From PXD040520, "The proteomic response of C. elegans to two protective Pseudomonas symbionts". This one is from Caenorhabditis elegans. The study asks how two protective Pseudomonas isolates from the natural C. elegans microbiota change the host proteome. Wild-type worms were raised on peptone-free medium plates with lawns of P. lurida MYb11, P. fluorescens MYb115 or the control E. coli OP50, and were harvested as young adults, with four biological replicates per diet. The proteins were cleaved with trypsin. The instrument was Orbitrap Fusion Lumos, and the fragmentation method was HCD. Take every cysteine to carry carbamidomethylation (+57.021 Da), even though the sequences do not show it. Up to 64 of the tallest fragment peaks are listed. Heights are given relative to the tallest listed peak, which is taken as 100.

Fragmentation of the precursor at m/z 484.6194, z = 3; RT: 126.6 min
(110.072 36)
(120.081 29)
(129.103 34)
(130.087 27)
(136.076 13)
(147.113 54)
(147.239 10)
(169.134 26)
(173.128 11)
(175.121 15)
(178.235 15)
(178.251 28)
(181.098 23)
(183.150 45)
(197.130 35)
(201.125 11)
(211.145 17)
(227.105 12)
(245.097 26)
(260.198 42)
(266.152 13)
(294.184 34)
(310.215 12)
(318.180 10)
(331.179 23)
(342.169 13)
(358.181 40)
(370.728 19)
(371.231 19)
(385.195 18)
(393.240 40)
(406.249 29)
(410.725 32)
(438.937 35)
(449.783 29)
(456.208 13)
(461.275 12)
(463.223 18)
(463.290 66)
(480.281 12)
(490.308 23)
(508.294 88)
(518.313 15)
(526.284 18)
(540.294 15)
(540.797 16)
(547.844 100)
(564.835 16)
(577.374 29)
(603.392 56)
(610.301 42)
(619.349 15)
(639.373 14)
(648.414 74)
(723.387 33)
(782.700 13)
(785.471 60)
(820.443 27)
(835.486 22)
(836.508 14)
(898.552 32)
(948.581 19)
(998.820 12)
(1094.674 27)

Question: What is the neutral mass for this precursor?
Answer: Subtract 1.00728 from the m/z and multiply the result by 3: 1450.836 Da.

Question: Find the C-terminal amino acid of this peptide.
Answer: Lysine [K].

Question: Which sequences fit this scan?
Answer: M(+15.99)PIPVIHAFGILK, probability 0.99

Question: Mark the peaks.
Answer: y10++ = 547.844; y6+ = 648.414; precursor-CH4SO+++ = 463.290; y7+ = 785.471; b6-CH4SO+ = 603.392; y1+ = 147.113; y2+ = 260.198; y7++ = 393.240; b3+ = 358.181; immonium H = 110.072; b3-CH4SO+ = 294.184; y1-H2O+ = 129.103; y8+ = 898.552; y5+ = 577.374; immonium F = 120.081; y8++ = 449.783; y10+ = 1094.674; y1-NH3+ = 130.087; b2+ = 245.097; b2-CH4SO+ = 181.098; b5-CH4SO+ = 490.308; b10++ 13C = 540.797; internal PVIHA = 518.313; b10++ = 540.294; internal IPV = 310.215

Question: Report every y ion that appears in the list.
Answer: y1, y2, y5, y6, y7, y8 and y10.

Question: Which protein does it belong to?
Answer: Probable fumarate hydratase, mitochondrial (fum-1, O17214), residues 79 to 91.

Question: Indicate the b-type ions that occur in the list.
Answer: b2, b3 and b10.

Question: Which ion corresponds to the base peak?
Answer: You are looking at y10++ at m/z 547.844, which corresponds to the last 10 residues (PVIHAFGILK), charge 2+.